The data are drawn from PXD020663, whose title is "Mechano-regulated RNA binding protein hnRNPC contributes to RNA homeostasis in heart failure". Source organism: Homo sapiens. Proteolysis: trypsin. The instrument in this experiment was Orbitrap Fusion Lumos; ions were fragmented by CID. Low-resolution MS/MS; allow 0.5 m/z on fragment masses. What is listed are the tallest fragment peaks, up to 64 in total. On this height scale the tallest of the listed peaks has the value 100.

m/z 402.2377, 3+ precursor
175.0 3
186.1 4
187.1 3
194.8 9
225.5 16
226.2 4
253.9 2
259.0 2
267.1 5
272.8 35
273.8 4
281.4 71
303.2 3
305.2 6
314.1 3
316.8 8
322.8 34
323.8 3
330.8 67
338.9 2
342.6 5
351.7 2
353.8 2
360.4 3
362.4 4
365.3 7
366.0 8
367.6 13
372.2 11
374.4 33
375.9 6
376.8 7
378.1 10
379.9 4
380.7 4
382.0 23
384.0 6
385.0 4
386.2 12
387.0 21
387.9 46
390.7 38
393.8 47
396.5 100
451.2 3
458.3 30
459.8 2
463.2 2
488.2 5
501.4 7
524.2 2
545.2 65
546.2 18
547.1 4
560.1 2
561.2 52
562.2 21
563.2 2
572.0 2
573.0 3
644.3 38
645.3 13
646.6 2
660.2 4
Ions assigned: 175.0 y1, 458.3 y4, 545.2 y5, 644.3 y6, 322.8 y6(2+), 387.0 y7(2+), 561.2 b2, 281.4 b2(2+), 330.8 b3(2+), 374.4 b4(2+), 378.1 y7-NH3(2+) or y7-H2O(2+), 396.5 prec-H2O(3+), 546.2 y5 M+1, 562.2 b2 M+1, 645.3 y6 M+1
Candidate peptides:
#1 K[TMTpro]QVSGPER 55%